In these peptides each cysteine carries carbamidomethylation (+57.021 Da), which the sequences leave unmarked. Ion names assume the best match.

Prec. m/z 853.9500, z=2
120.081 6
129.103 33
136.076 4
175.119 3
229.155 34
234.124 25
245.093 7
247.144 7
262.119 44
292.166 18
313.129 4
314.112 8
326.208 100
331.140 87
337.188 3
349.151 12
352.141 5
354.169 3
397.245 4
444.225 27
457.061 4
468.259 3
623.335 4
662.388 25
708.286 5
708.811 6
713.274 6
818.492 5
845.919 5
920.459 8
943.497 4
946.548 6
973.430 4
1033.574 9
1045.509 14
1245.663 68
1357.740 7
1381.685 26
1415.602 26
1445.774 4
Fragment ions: y2 at 229.155, y3 at 326.208, y4 at 397.245, y7 at 662.388, y8 at 818.492, y10 at 946.548, y11 at 1033.574, y13 at 1245.663, y13 2+ at 623.335, y15 at 1445.774, b2 at 262.119, b3 at 349.151, b10 at 1045.509, b14 at 1381.685, b2-NH3 at 245.093, b3-H2O at 331.140, b4-H2O at 444.225, a2 at 234.124, int PPAA at 337.188, immonium F at 120.081
Proposed peptide: NFSLPDSGARPPAAPPL - 0.99
Elemental formula: C77H119N21O23 | Calculated mass: 1705.8788 Da | Precursor error: +3.9 ppm | Cleavages seen: 10 of 16 | From protein: KN motif and ankyrin repeat domain-containing protein 4 (KANK4, Q5T7N3) | Position in protein: 72-88 | Taxon: Homo sapiens | Neutral mass: 1705.885 Da | Order not shown by the fragments: N1-F2, P5-D6, G8-A9, P11-A13, P16-L17

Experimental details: Species: Homo sapiens. Method used for fragmentation: HCD.